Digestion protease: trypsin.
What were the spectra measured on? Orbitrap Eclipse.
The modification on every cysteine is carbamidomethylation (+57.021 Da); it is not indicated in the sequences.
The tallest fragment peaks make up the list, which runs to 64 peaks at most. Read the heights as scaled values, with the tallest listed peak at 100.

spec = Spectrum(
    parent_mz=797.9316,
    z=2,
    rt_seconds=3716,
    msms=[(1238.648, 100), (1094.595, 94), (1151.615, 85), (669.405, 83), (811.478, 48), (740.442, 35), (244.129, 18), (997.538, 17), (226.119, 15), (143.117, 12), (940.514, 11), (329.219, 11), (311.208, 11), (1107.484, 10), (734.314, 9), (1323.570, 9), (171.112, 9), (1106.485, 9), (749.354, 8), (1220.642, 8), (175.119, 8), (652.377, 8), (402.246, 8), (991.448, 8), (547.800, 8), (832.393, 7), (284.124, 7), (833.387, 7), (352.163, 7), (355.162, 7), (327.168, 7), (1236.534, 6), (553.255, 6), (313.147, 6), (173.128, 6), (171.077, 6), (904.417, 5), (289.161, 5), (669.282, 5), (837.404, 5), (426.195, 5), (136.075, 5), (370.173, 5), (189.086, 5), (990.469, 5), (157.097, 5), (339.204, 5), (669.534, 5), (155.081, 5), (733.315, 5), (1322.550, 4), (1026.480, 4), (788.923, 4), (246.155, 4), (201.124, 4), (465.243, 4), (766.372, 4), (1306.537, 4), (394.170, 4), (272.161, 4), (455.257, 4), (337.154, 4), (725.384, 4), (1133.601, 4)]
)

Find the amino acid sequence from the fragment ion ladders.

The uncharged mass of the precursor at m/z 797.9316 (2+) is 1593.849 Da.

The y series is read from the C-terminus and starts from water plus a proton (19.018):
y1 175.119: +156.101 = R
y2 289.161: +114.042 = N
y3 402.246: +113.085 = L/I
y 669.405: +267.159 = a gap that this step does not resolve
y 740.442: +71.037 = A
y 811.478: +71.036 = A
y 940.514: +129.036 = E
y 997.538: +57.024 = G
y 1094.595: +97.057 = P
y 1151.615: +57.020 = G
y 1238.648: +87.033 = S
From the last y ion up to MH+: 356.21 = a gap that this step does not resolve

Reading the b ions from the N-terminus, with a proton (1.007) as the start:
b 157.097: +156.090 = a gap, perhaps R, or G + V
b 244.129: +87.032 = S

b 244.129 plus y 1238.648 differs from the neutral mass plus two protons by 113.09 = L/I

Partial sequence: {156.090}SLSGPGEAA{267.159}LNR. Read L as L or I.

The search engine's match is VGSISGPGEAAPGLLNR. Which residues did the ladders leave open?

Gap 156.090 -> VG (156.090)
Gap 267.159 -> PGL (267.158)
The whole peptide comes to 1593.847 Da, against 1593.849 measured.

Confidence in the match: very strong
Assignments: 143.117 -> int. GL-CO, 155.081 -> int. GP, 157.097 -> b2, 171.112 -> int. GL, 173.128 -> int. SI-CO, 175.119 -> y1, 201.124 -> int. SI, 226.119 -> b3-H2O, 244.129 -> b3, 284.124 -> int. PGE, 289.161 -> y2, 339.204 -> b4-H2O, 355.162 -> int. PGEA, 402.246 -> y3, 426.195 -> int. PGEAA, 547.800 -> y11 2+, 652.377 -> y6-NH3, 669.405 -> y6, 740.442 -> y7, 766.372 -> b9-H2O, 788.923 -> p-H2O 2+, 811.478 -> y8, 837.404 -> b10-H2O, 940.514 -> y9, 997.538 -> y10, 1094.595 -> y11, 1133.601 -> y12-H2O, 1151.615 -> y12, 1220.642 -> y13-H2O, 1238.648 -> y13